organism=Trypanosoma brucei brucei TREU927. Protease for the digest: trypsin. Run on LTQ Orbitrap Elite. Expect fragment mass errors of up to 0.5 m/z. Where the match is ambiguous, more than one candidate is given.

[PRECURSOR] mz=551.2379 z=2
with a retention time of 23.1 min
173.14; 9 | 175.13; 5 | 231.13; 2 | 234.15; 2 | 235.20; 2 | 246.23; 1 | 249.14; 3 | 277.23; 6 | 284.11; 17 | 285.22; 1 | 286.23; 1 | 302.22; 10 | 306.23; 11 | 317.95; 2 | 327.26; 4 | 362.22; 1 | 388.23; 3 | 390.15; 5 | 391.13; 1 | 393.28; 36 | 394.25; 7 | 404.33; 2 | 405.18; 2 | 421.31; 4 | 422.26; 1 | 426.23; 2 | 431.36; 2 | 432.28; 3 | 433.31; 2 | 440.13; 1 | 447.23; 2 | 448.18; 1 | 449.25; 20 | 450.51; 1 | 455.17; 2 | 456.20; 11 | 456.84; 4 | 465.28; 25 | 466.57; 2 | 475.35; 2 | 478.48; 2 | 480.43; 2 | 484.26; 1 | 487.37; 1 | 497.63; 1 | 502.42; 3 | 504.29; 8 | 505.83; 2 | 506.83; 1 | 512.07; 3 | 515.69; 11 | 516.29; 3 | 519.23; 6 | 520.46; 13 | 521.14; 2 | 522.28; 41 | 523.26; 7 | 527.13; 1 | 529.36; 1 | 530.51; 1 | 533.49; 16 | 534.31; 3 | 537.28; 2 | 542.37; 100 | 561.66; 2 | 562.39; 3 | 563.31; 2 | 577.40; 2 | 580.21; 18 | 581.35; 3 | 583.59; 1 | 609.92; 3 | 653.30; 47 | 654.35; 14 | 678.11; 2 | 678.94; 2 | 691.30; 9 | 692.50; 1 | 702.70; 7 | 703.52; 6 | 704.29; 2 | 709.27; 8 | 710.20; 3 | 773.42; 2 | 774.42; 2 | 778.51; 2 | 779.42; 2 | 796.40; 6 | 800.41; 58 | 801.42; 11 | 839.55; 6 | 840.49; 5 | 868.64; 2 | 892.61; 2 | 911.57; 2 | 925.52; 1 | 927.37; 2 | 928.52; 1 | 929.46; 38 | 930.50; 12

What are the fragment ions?
175.13 is y1+ +R; 306.23 is y2+ +M; 393.28 is y3+ +S; 522.28 is y4+ +E; 653.30 is y5+ +M; 327.26 is y5++; 800.41 is y6+ +F; 929.46 is y7+ +E; 465.28 is y7++; 515.69 is y8++ +T; 173.14 is b2+ +AT; 302.22 is b3+ +E; 449.25 is b4+ +F; 580.21 is b5+ +M; 709.27 is b6+ +E; 796.40 is b7+ +S; 504.29 is y4-H2O+; 456.20 is y7-H2O++; 284.11 is b3-H2O+; 691.30 is b6-H2O+; 542.37 is prec-H2O++; 394.25 is y3+ iso1; 523.26 is y4+ iso1; 581.35 is b5+ iso1; 654.35 is y5+ iso1; 692.50 is b6-H2O+ iso1; 710.20 is b6+ iso1; 801.42 is y6+ iso1; 930.50 is y7+ iso1

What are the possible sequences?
{"ATEFMESMR": "99%"}

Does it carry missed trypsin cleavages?
No, none.

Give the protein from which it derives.
RNA-editing substrate-binding complex 5 protein domain-containing protein (Tb10.389.1910, Q389F5), residues 95 to 103.

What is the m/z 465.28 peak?
m/z 465.28 represents y7++, namely the last 7 residues (EFMESMR), charge 2+.